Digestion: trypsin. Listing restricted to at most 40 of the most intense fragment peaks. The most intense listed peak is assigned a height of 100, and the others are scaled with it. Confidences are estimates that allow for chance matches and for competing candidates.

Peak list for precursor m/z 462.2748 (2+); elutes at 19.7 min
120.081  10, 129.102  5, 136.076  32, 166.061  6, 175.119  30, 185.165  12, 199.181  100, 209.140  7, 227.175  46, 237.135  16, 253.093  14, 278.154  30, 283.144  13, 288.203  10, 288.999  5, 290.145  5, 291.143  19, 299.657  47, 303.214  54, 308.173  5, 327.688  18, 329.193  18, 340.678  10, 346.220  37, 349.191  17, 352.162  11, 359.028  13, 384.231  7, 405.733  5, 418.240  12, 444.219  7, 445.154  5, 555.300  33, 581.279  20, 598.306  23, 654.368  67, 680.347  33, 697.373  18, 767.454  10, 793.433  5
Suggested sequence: IIVHDK[Carbamyl]R (probable)
PTMs: carbamylation on K6
Formula: C40H70N14O11
Precursor mass error: +0.2 ppm
Source protein: poly(ADP-ribose) glycohydrolase (PTSG_01037, F2TY78)
Residues: 302-308
Taxon: Salpingoeca rosetta
Measured neutral mass: 922.535 Da
Order not fixed by the main ion series: H4-D5
Fragment assignments:
120.081  10 = n/a, 129.102  5 = n/a, 136.076  32 = n/a, 166.061  6 = n/a, 175.119  30 = y1, 185.165  12 = n/a, 199.181  100 = a2, 209.140  7 = int. VH-CO, 227.175  46 = b2, 237.135  16 = int. VH, 253.093  14 = int. HD, 278.154  30 = n/a, 283.144  13 = n/a, 288.203  10 = n/a, 288.999  5 = n/a, 290.145  5 = n/a, 291.143  19 = y4-NH3++, 299.657  47 = y4++, 303.214  54 = n/a, 308.173  5 = n/a, 327.688  18 = n/a, 329.193  18 = y2-NH3, 340.678  10 = y5-NH3++, 346.220  37 = y2, 349.191  17 = y5++, 352.162  11 = int. VHD, 359.028  13 = n/a, 384.231  7 = n/a, 405.733  5 = y6++, 418.240  12 = n/a, 444.219  7 = y3-NH3, 445.154  5 = n/a, 555.300  33 = n/a, 581.279  20 = y4-NH3, 598.306  23 = y4, 654.368  67 = n/a, 680.347  33 = y5-NH3, 697.373  18 = y5, 767.454  10 = n/a, 793.433  5 = y6-NH3